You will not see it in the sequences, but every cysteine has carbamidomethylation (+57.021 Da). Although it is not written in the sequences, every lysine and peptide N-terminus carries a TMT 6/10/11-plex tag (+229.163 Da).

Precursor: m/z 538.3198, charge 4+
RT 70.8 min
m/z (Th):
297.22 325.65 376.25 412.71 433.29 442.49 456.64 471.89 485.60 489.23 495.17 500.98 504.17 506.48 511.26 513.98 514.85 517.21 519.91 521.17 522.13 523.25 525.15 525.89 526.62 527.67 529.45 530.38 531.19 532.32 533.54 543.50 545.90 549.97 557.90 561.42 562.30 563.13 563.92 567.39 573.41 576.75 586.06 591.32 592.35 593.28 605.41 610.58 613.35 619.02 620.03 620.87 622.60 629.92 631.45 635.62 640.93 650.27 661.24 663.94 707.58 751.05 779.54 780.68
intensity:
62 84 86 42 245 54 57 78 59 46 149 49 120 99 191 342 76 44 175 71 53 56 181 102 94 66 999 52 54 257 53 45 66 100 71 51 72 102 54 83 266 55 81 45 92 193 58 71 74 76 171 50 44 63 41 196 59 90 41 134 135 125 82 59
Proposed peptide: KGQTLALVGSSGCGK
Estimated probability: 99%
PTMs: only the fixed ones
Molecular formula: C84[13C]12H167N22[15N]3O27S
Theoretical neutral mass: 2149.2498 Da
Matched intensity: 35%
Backbone bonds with an ion: 9 of 14
Residues the ladder does not order: K1-A6
Ions assigned:
mz,ion
325.65,y4(2+)
376.25,y1
433.29,y2
529.45,b6(2+)
586.06,b7(2+)
593.28,y3
635.62,b8(2+)
650.27,y4
663.94,b9(2+)
707.58,b10(2+)
751.05,b11(2+)
779.54,b12(2+)

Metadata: The sample derives from Homo sapiens. The peptides result from digestion with trypsin. Acquisition: CID on Orbitrap Fusion. The fragment scans are low resolution (about ±0.5 m/z).